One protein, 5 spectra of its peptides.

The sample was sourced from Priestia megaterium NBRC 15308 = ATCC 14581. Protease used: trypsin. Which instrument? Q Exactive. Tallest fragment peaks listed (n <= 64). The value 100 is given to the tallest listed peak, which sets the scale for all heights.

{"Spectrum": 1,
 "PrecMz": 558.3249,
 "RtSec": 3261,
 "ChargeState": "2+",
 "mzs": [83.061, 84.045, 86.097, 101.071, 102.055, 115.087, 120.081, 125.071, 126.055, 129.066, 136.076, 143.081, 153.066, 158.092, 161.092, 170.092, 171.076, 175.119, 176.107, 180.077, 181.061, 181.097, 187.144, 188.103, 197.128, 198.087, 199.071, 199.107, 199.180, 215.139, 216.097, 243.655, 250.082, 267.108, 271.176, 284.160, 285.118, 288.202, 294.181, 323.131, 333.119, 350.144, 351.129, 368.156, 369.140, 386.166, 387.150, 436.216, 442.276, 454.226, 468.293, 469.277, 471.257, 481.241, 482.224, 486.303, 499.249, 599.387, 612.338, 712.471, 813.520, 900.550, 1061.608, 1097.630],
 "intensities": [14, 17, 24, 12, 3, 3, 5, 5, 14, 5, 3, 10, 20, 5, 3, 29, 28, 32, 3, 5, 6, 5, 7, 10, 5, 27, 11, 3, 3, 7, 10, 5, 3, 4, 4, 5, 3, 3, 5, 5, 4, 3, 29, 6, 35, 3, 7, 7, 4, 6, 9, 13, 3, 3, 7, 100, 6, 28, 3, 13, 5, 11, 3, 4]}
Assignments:
y1: 175.12
y2: 288.20
y4: 486.30
y5: 599.39
y6: 712.47
y7: 813.52
y8: 900.55
b2: 216.10
y1-NH3: 158.09
y2-NH3: 271.18
y4-H2O: 468.29
y4-NH3: 469.28
b2-H2O: 198.09
b2-NH3: 199.07
b3-H2O: 285.12
b4-H2O: 386.17
b4-NH3: 387.15
b5-H2O: 499.25
b6-H2O: 612.34
a1: 101.07
a2: 188.10
internal-PT-H2O: 181.10
internal-TL-CO: 187.14
internal-TL-H2O: 197.13
internal-PT: 199.11
internal-TL: 215.14
Q-NH3 immonium: 84.05
L/I immonium: 86.10
Best hit: QSSTLIPTLR [99%]

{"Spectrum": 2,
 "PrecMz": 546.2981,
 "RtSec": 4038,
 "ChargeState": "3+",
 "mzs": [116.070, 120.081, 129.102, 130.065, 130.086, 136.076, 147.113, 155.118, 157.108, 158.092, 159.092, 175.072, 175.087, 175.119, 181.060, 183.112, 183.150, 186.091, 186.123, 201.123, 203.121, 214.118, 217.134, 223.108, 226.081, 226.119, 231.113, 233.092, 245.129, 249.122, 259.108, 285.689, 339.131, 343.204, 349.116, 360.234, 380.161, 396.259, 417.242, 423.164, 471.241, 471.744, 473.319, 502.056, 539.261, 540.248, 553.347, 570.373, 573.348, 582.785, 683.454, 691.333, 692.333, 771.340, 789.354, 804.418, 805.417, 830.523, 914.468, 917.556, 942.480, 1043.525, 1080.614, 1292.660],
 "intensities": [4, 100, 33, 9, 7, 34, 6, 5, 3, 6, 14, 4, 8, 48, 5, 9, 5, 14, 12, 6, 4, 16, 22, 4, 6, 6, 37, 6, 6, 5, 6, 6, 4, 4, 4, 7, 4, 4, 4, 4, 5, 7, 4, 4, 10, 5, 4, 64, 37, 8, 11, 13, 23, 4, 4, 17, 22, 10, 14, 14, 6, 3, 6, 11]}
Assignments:
y1: 175.12
y3: 360.23
y4: 473.32
y5: 570.37
y5++: 285.69
y6: 683.45
y7: 830.52
y8: 917.56
y9: 1080.61
y1-H2O: 157.11
y1-NH3: 158.09
y3-NH3: 343.20
y5-NH3: 553.35
b2-NH3: 226.08
b6-H2O: 539.26
b8-H2O: 789.35
internal-GK: 186.12
internal-PLGK: 396.26
F immonium: 120.08
Y immonium: 136.08
Best hit: QNASGVYSFLPLGKR [99%]
Probably mixed in: GGVMPFWDKSYPEDIRER, 4+, precursor 546.27. Ions: b3 214.12, y4 573.35, y7 914.47, y10 1292.66

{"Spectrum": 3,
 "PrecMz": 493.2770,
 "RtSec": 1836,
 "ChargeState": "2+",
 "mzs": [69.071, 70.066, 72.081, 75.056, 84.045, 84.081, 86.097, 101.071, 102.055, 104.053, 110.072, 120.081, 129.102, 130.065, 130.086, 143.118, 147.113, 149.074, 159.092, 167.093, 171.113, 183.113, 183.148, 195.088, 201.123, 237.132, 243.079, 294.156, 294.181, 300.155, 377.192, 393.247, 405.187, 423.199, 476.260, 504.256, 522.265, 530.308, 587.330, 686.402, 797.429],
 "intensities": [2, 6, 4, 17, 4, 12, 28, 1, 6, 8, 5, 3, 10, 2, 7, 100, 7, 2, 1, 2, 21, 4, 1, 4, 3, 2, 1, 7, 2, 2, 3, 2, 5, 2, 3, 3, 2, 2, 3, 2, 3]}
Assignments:
y1: 147.11
y2: 294.18
y3: 393.25
y4: 530.31
y5: 587.33
y6: 686.40
b2: 171.11
b3: 300.16
y1-H2O: 129.10
y1-NH3: 130.09
y7-H2O: 797.43
a2: 143.12
internal-GH-CO: 167.09
internal-GH: 195.09
internal-HV: 237.13
internal-VGH: 294.16
internal-EVGH: 423.20
V immonium: 72.08
E-H2O immonium: 84.05
K-NH3 immonium: 84.08
L/I immonium: 86.10
E immonium: 102.06
H immonium: 110.07
F immonium: 120.08
Best hit: GIEVGHVFK [99%]

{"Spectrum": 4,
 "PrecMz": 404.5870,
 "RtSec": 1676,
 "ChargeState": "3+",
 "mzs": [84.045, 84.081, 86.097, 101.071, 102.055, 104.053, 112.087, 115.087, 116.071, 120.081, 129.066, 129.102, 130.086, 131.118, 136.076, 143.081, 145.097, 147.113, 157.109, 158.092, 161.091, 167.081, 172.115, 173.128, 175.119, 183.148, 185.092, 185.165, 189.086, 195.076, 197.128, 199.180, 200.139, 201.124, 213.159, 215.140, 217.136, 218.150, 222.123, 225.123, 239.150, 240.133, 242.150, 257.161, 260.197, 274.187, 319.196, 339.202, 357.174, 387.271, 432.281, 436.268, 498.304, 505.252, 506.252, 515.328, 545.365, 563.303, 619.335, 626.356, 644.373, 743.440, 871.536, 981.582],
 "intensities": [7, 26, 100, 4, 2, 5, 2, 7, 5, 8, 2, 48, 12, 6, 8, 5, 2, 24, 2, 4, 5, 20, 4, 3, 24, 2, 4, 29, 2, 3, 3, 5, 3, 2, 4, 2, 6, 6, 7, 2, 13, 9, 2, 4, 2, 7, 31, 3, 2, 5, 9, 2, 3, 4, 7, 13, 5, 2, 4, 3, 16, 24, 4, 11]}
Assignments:
y1: 175.12
y2: 274.19
y3: 387.27
y4: 515.33
y5: 644.37
y6: 743.44
y7: 871.54
y7++: 436.27
b2: 213.16
y1-H2O: 157.11
y1-NH3: 158.09
y2-NH3: 257.16
y4-NH3: 498.30
y5-H2O: 626.36
y8-H2O: 981.58
a2: 185.17
internal-LQ: 242.15
internal-VEQ: 357.17
E-H2O immonium: 84.05
K-NH3 immonium: 84.08
L/I immonium: 86.10
Q immonium: 101.07
E immonium: 102.06
R-NH3 immonium: 112.09
Best hit: VLQKVEQIVR [99%]

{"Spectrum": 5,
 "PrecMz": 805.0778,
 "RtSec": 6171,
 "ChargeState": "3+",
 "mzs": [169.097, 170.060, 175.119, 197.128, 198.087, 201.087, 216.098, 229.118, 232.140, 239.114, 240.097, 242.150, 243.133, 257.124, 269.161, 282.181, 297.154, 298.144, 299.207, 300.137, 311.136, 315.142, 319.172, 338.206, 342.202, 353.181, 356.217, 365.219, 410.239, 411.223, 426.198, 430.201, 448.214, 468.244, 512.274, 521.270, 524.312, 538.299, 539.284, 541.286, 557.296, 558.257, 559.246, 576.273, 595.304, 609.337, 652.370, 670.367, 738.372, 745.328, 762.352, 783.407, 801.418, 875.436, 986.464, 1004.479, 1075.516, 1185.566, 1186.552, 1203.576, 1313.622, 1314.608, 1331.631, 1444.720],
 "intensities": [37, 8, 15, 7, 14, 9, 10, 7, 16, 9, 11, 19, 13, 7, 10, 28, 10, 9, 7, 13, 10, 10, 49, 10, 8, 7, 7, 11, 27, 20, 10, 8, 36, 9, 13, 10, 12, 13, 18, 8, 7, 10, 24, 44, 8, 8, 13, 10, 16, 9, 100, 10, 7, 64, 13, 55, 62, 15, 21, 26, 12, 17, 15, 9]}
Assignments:
y1: 175.12
y2: 232.14
y3: 319.17
y4: 448.21
y5: 576.27
y6: 762.35
y7: 875.44
y8: 1004.48
y9: 1075.52
y10: 1203.58
y11: 1331.63
y12: 1444.72
b3: 216.10
b6: 557.30
b8: 801.42
y4-H2O: 430.20
y5-H2O: 558.26
y5-NH3: 559.25
y6-NH3: 745.33
y8-H2O: 986.46
y10-H2O: 1185.57
y10-NH3: 1186.55
y11-H2O: 1313.62
y11-NH3: 1314.61
b3-H2O: 198.09
b4-H2O: 297.15
b5-H2O: 426.20
b6-H2O: 539.28
b7-H2O: 652.37
b8-H2O: 783.41
internal-PA: 169.10
internal-AE: 201.09
internal-VE: 229.12
internal-LQ: 242.15
internal-EL: 243.13
internal-QQ: 257.12
internal-PAL: 282.18
internal-MPA: 300.14
internal-WQ: 315.14
internal-ELL-H2O: 338.21
internal-VEL: 342.20
internal-ELL: 356.22
internal-PALQ: 410.24
internal-PALQQ: 538.30
internal-PALQQA: 609.34
Best hit: AGSVELLMPALQQAELWQESGR [99%]

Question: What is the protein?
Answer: Proline--tRNA ligase (proS, A0A0B6ACI4).

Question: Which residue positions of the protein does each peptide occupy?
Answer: QSSTLIPTLR (3-12), QNASGVYSFLPLGKR (34-48), VLQKVEQIVR (49-58), AGSVELLMPALQQAELWQESGR (64-85), GIEVGHVFK (403-411).

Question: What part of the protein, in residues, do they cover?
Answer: They cover 12% of the protein, 66 of its 565 residues.